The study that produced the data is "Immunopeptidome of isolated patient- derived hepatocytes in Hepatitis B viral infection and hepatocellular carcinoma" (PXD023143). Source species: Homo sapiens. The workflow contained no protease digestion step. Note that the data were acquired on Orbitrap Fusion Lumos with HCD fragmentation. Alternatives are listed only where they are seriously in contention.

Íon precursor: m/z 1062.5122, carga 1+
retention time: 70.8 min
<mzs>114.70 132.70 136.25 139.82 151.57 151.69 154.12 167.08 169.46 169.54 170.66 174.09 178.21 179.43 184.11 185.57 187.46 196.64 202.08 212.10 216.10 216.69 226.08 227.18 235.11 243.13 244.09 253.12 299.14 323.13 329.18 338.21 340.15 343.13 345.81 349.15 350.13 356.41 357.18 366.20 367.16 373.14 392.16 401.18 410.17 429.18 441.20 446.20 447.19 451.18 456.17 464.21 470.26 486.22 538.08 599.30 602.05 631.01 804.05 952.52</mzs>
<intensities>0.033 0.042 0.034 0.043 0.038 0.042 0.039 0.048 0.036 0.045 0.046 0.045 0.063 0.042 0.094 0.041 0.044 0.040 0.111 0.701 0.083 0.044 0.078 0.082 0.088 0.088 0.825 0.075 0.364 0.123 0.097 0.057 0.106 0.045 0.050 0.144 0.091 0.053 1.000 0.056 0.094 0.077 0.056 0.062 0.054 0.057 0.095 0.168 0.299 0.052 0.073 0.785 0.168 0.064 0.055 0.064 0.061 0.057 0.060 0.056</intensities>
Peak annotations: 253.12: y2 | 367.16: y3 | 464.21: y4 | 244.09: b2 | 357.18: b3 | 470.26: b4 | 599.30: b5 | 235.11: y2-18 | 349.15: y3-18 | 446.20: y4-18 | 447.19: y4-17 | 216.10: a2 | 329.18: a3 | 174.09: int. NS-28 | 184.11: int. PN-28 | 202.08: int. NS | 212.10: int. PN | 227.18: int. LL | 243.13: int. EL | 299.14: int. PNS
ID: NELLEPNSF 98%
Modifications: none
Formula: C47H71N11O17
Theoretical neutral mass: 1061.5029 Da
Precursor error: +1.9 ppm
Explained intensity: 70%
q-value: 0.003
Species: Homo sapiens
Observed mass: 1061.505 Da